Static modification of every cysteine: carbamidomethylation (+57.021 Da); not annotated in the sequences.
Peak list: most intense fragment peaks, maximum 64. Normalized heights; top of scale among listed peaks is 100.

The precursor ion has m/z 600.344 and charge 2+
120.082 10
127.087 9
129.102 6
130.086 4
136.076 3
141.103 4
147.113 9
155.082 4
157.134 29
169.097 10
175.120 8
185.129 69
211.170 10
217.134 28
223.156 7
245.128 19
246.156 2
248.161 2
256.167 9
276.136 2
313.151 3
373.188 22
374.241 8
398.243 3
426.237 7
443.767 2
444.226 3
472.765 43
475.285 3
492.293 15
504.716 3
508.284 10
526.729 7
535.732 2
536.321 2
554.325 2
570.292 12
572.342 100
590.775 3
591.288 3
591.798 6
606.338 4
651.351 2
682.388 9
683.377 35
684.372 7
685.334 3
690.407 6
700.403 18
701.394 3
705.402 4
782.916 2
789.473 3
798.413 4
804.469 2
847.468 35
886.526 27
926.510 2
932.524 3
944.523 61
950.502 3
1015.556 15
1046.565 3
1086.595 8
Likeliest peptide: IAAPFQPTGGIK
Posterior probability: 99%
Calculated mass: 1198.6710 Da; Explained intensity: 76%; From protein: Phosphogluconate dehydratase (edd, Q578Q9); Protein positions: 416-427
Peak labels:
m/z 147.113: y_1
m/z 374.241: y_4
m/z 475.285: y_5
m/z 572.342: y_6
m/z 700.403: y_7
m/z 847.468: y_8
m/z 944.523: y_9
m/z 472.765: y_9++
m/z 1015.556: y_10
m/z 508.284: y_10++
m/z 1086.595: y_11
m/z 185.129: b_2
m/z 256.167: b_3
m/z 129.102: y_1-H2O
m/z 130.086: y_1-NH3
m/z 554.325: y_6-H2O
m/z 682.388: y_7-H2O
m/z 683.377: y_7-NH3
m/z 926.510: y_9-H2O
m/z 157.134: a_2
m/z 141.103: int(AP-CO)
m/z 169.097: int(AP)
m/z 217.134: int(PF-CO)
m/z 245.128: int(PF)
m/z 276.136: int(FQ)
m/z 313.151: int(PTGG)
m/z 373.188: int(PFQ)
m/z 426.237: int(PTGGI)
m/z 444.226: int(APFQ)
m/z 120.082: F immonium

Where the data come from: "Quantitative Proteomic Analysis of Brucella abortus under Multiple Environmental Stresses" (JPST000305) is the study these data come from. Source organism: Brucella abortus. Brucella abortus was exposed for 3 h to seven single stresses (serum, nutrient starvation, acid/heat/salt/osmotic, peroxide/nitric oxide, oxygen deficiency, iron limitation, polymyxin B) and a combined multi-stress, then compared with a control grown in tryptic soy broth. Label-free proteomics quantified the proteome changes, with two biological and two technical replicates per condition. Recorded for this sample: strain: 104-M; material: cells. Digestion protease: trypsin. The measurements were made on Q Exactive.